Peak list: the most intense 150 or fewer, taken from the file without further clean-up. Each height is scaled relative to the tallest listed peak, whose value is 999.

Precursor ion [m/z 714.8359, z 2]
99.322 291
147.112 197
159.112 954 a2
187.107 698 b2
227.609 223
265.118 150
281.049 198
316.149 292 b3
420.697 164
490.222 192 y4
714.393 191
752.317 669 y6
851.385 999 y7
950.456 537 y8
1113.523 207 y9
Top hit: SVEYVVFDEADR (confidence 99%)
Modifications: none
Formula: C63H93N15O23
Theoretical neutral mass: 1427.6569 Da
Precursor mass error: +0.3 ppm
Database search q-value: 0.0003
Source protein: ATP-dependent RNA helicase DBP10 (DBP10, Q12389)
Residues: 281-292
Taxon: Saccharomyces cerevisiae
Neutral mass: 1427.657 Da
Residues the ladder does not order: S1-V2, F7-D8, E9-R12

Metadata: Sampled organism(s): Saccharomyces cerevisiae. Conditions of this sample: strain: BY4741; material: cells; genotype: MAK3-protein A tagged; treatment: bait Mak3p (NatC); extract: IgG affinity purification of translating ribosomes (sel-TRAP). The digestion used trypsin. Peptides were fragmented with HCD and the spectra were recorded on Q Exactive.